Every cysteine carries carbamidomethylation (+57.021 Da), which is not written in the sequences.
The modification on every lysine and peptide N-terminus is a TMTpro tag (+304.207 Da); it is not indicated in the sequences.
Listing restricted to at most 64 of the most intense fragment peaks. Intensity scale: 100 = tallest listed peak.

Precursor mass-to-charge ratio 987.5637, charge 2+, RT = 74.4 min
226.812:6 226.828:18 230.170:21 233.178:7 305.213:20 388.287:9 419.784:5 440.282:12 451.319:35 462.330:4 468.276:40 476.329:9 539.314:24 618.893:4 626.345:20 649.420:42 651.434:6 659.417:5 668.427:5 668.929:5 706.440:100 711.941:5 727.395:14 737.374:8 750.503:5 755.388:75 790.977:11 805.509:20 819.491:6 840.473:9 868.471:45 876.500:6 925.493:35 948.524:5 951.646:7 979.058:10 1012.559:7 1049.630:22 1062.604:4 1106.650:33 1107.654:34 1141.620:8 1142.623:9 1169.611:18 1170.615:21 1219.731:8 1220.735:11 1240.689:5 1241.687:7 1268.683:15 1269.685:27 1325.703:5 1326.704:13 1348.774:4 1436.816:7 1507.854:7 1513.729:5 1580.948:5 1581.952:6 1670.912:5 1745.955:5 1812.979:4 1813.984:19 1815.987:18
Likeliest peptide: YASEIGPFVGPTK
Assignment confidence: confident, 99%
Mods: only the fixed ones
Chemical formula: C80[13C]14H146N16[15N]4O25
Error: +0.5 ppm
Intensity explained: 70%
Bonds covered: 10 of 12
Organism: Bdellovibrio bacteriovorus
Precursor neutral mass: 1973.113 Da
Stretches of unproven order: P7-F8, P11-T12
Fragment assignments:
- 305.213: intact tag
- 440.282: a1
- 451.319: y1
- 468.276: b1
- 539.314: b2
- 626.345: b3
- 649.420: y3
- 706.440: y4
- 727.395: a4
- 737.374: b4-H2O
- 755.388: b4
- 805.509: y5
- 840.473: a5
- 868.471: b5
- 925.493: b6
- 1049.630: y7
- 1106.650: y8
- 1107.654: y8 M+1
- 1141.620: a8
- 1142.623: a8 M+1
- 1169.611: b8
- 1170.615: b8 M+1
- 1219.731: y9
- 1220.735: y9 M+1
- 1240.689: a9
- 1241.687: a9 M+1
- 1268.683: b9
- 1325.703: b10
- 1348.774: y10

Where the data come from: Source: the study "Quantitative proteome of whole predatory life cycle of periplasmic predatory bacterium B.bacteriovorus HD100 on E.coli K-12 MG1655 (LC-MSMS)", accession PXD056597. Taxonomy: Bdellovibrio bacteriovorus HD100. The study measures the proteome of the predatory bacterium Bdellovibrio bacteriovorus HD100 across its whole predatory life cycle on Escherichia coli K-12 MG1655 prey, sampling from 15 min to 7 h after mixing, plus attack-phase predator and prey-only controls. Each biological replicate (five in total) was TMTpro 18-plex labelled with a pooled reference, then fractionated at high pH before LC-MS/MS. Sample conditions: strain: HD100 and K-12 MG1655; material: cell pellet; genotype: wild type; medium: Ca/HEPES buffer. Digestion was done with trypsin. MS/MS acquired on Orbitrap Fusion Lumos.